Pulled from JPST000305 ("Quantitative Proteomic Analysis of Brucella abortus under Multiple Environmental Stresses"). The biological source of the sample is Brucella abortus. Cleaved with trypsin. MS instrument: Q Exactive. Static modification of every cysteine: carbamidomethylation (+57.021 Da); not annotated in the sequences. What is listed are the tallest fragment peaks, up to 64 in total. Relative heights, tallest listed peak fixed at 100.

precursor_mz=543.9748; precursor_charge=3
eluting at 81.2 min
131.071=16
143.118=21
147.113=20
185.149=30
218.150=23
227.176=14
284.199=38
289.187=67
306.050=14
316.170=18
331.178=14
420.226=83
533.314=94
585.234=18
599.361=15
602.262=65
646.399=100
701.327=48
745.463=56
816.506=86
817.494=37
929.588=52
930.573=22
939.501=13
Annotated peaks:
y(1) 147.113
y(2) 218.150
y(3) 289.187
y(4) 420.226
y(5) 533.314
y(6) 646.399
y(7) 745.463
y(8) 816.506
y(9) 929.588
b(6) 602.262
b(7) 701.327
b(6)-NH3 585.234
internal LL 227.176
internal VLA 284.199
internal LMA 316.170
Ranking:
  MGGLNEVLAVLLMAAK - near certain
Mods: none; Precursor error: +2.0 ppm; Explained intensity: 81%; Bond coverage: 10 of 15; Protein's organism: Brucella abortus; Neutral mass: 1628.903 Da; Stretches of unproven order: M1-E6